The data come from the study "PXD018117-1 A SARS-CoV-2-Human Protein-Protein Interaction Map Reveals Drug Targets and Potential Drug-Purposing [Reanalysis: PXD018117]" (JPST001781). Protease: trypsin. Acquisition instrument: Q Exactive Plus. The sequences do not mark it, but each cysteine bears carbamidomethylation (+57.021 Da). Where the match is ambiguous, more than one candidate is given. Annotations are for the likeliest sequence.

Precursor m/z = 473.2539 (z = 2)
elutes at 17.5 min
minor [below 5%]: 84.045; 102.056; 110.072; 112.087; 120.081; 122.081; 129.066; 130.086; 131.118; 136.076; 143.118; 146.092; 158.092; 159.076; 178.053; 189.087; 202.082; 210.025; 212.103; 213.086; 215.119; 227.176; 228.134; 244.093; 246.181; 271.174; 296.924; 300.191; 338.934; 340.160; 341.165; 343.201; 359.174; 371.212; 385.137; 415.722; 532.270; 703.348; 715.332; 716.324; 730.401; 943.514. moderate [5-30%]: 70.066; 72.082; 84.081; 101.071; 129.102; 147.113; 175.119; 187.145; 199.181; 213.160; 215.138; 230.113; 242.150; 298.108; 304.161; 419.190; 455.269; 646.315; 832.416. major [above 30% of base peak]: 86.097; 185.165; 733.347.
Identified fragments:
ion	m/z
y1 +R	175.119
y2 +E	304.161
y3 +D	419.190
y4 +I	532.270
y5 +N	646.315
y6 +S	733.347
y7 +V	832.416
b2 +LV	213.160
b3 +S	300.191
y1-NH3	158.092
y6-H2O	715.332
y6-NH3	716.324
a2	185.165
SN internal	202.082
NI internal	228.134
imm(V)	72.082
imm(E-H2O)	84.045
imm(L/I)	86.097
imm(E)	102.056
imm(R-NH3)	112.087
Proposed peptides:
1. LVSNIDER [almost certain, 99%]
Precursor mass error: +0.6 ppm; Intensity explained: 70%; Bonds covered: 7 of 7; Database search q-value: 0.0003; Observed mass: 944.493 Da; Stretches of unproven order: none